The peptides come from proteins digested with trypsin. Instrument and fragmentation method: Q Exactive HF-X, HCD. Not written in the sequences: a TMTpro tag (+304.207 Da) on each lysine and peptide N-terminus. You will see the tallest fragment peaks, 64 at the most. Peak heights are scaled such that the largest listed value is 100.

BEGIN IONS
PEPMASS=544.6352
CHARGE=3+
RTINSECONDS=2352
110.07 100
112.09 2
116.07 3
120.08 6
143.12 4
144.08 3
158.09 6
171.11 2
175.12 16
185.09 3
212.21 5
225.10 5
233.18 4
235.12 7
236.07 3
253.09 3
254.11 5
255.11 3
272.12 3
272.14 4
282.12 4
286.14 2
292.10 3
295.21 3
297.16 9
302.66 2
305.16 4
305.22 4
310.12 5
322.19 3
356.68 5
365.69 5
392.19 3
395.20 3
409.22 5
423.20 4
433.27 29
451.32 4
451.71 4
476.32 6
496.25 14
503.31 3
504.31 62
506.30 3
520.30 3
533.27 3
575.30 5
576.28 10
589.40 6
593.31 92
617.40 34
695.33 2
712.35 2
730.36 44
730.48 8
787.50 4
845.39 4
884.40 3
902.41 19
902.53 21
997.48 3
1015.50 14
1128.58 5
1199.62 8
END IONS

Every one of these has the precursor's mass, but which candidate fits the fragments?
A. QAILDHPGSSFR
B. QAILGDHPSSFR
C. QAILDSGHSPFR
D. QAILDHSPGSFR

B. Matching b and y ions: 13 for A, 22 for B, 11 for C and 12 for D.

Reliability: firm, 99%
Ion assignments:
* 110.07 = immonium H
* 112.09 = immonium R-NH3
* 120.08 = immonium F
* 143.12 = int. LG-CO
* 158.09 = y1-NH3
* 171.11 = int. LG
* 175.12 = y1
* 185.09 = int. PS
* 225.10 = int. DH-CO
* 235.12 = int. HP
* 253.09 = int. DH
* 254.11 = int. PSS-H2O
* 272.12 = int. PSS
* 286.14 = int. LGD
* 297.16 = y5(2+)
* 305.16 = y2-NH3
* 305.22 = cleaved tag
* 310.12 = int. GDH
* 322.19 = y2
* 356.68 = y6-H2O(2+)
* 365.69 = y6(2+)
* 392.19 = y3-NH3
* 409.22 = y3
* 423.20 = y7(2+)
* 433.27 = b1
* 451.71 = y8(2+)
* 476.32 = a2
* 496.25 = y4
* 504.31 = b2
* 520.30 = b7(2+)
* 575.30 = y5-H2O
* 576.28 = y5-NH3
* 589.40 = a3
* 593.31 = y5
* 617.40 = b3
* 712.35 = y6-H2O
* 730.36 = y6
* 730.48 = b4
* 787.50 = b5
* 845.39 = y7
* 884.40 = y8-H2O
* 902.41 = y8
* 902.53 = b6
* 997.48 = y9-H2O
* 1015.50 = y9
* 1128.58 = y10
* 1199.62 = y11